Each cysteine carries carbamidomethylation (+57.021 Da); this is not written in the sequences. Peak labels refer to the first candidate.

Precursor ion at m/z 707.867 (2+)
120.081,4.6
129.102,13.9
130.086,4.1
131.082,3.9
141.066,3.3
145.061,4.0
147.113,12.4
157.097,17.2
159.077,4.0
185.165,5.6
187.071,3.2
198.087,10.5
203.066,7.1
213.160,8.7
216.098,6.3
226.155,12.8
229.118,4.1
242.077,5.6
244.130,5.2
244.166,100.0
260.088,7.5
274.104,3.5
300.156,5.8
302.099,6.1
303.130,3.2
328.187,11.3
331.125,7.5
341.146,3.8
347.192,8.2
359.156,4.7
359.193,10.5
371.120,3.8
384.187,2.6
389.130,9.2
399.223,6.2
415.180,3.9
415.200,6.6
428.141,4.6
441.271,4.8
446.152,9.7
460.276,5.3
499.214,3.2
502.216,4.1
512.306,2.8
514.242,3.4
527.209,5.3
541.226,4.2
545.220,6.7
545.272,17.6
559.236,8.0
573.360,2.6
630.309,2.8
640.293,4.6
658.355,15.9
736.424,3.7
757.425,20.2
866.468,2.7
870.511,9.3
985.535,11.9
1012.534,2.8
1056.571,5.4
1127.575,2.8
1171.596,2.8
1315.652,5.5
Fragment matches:
y1+: 147.113
y2+: 244.166
y3+: 359.193
y4+: 545.272
y5+: 658.355
y6+: 757.425
y7+: 870.511
y8+: 985.535
y9+: 1056.571
y10+: 1171.596
y12+: 1315.652
b2+: 157.097
b3+: 244.130
b4+: 359.156
b6+: 545.220
y1-NH3+: 130.086
y2-H2O+: 226.155
b4-H2O+: 341.146
b6-H2O+: 527.209
b7-H2O+: 640.293
a2+: 129.102
GS internal: 145.061
DA-CO internal: 159.077
IV-CO internal: 185.165
DA internal: 187.071
SD internal: 203.066
IV internal: 213.160
DI internal: 229.118
GSD-H2O internal: 242.077
GSD internal: 260.088
SDA internal: 274.104
ADI internal: 300.156
DAD internal: 302.099
DIV internal: 328.187
GSDA internal: 331.125
SDAD internal: 389.130
ADIV internal: 399.223
DADI internal: 415.180
IWD internal: 415.200
DIVI internal: 441.271
ID: VGSDADIVIWDPK - very high
Mods: none | Formula: C64H99N15O21 | From protein: Dihydropyrimidinase (DPYS, Q14117) | Residues: 397-409 | Organism: Homo sapiens | Measured neutral mass: 1413.719 Da

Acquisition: The biological source of the sample is Homo sapiens. Recorded for this sample: clinical group: histologically normal; time: adult; material: kidney; extract: basic reversed-phase peptide fractionation; method: basic reversed-phase fractionation, LTQ Orbitrap Velos; fraction: 06. The fragmentation method was HCD.